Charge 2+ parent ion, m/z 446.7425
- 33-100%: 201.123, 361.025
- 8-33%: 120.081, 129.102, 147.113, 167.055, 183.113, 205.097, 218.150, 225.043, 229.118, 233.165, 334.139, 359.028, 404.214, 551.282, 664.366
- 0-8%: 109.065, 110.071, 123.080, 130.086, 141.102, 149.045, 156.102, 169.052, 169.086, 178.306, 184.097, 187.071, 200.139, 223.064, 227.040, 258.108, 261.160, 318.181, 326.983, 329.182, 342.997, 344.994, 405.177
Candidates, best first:
#1 DLLFGEAK | 99%
PTMs: none; Molecular formula: C41H65N9O13; Precursor mass error: +0.3 ppm; Share of listed intensity explained: 62%; Bond coverage: 5 of 7; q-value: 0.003; Observed mass: 891.470 Da
Identified fragments:
| m/z | ion |
|---|---|
| 147.113 | y1 |
| 218.150 | y2 |
| 404.214 | y4 |
| 551.282 | y5 |
| 664.366 | y6 |
| 229.118 | b2 |
| 129.102 | y1-H2O |
| 130.086 | y1-NH3 |
| 200.139 | y2-H2O |
| 329.182 | y3-H2O |
| 201.123 | a2 |
| 187.071 | int. GE |
| 205.097 | int. FG |
| 233.165 | int. LF-CO |
| 258.108 | int. GEA |
| 261.160 | int. LF |
| 318.181 | int. LFG |
| 334.139 | int. FGE |
| 405.177 | int. FGEA |
| 120.081 | immonium F |

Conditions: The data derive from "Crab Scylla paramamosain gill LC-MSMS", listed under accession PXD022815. The sample was taken from Scylla paramamosain. Protein cleavage by trypsin. MS2 spectra: HCD, acquired on Orbitrap Fusion Lumos.